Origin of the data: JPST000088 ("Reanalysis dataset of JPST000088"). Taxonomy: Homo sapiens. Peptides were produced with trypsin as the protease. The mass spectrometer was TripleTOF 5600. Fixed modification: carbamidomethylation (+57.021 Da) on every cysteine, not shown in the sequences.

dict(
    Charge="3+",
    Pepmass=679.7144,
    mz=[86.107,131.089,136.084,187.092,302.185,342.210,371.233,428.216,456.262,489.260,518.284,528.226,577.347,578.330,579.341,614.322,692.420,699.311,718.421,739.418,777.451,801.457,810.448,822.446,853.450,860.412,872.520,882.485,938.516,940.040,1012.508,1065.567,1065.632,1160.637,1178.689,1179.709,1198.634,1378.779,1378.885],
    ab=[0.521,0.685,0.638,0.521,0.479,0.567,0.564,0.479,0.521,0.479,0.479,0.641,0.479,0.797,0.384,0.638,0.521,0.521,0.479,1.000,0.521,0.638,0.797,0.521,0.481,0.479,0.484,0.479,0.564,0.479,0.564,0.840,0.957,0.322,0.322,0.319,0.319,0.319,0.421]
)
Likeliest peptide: SAGGSWLSLLAALAHLAAAEK
Estimated probability: 0.90
Formula: C92H149N25O27
Calculated mass: 2036.1055 Da
Precursor mass error: +7.8 ppm
Intensity explained: 22%
Bond coverage: 6 of 20
Protein's organism: Homo sapiens
Neutral mass: 2036.121 Da
Order taken from the database: S1-A2, G3-L7, S8-L9, L10-L13, H15-L16, A17-K21
Fragment annotation:
489.260 y5+
528.226 b6-H2O+
739.418 y7+
801.457 b17-H2O++
810.448 y8+
940.040 y19++
1178.689 y12+
1378.779 y14+